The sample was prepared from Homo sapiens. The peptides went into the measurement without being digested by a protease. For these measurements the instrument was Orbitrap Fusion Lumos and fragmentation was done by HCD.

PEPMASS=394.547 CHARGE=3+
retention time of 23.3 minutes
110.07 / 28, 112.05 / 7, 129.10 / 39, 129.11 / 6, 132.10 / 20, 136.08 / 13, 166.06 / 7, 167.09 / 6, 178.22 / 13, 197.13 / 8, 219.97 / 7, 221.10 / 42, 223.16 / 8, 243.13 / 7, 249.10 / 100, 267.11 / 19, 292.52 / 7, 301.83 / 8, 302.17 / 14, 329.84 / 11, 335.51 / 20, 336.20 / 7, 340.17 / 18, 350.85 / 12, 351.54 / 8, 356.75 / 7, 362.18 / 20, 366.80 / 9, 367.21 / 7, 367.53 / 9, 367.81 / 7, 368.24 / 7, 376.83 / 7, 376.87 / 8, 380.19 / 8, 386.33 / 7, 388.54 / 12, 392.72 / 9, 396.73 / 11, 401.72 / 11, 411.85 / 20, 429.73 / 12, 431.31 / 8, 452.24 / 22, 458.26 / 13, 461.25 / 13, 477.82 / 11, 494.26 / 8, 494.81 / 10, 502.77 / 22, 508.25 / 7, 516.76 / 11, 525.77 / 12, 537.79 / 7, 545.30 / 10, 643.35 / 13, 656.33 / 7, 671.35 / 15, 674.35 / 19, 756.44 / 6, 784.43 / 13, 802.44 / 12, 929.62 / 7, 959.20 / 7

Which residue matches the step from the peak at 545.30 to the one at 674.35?
For a gap of 129.05, the match is glutamate (E), with residue mass 129.04.

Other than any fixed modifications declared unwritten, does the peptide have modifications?
No reportable modification.

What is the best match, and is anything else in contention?
EHIKERQEL [0.99]

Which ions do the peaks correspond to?
- imm H, 110.07
- y1, 132.10
- y2-18, 243.13
- b2-18, 249.10
- b2, 267.11
- y8(3+), 351.54
- b3-18, 362.18
- b3, 380.19
- precursor-18(3+), 388.54
- y6-18(2+), 392.72
- y6(2+), 401.72
- b7-18(2+), 452.24
- y7(2+), 458.26
- b7(2+), 461.25
- b8-18(2+), 516.76
- b8(2+), 525.77
- y4, 545.30
- y5-18, 656.33
- y5, 674.35
- y6-18, 784.43
- y6, 802.44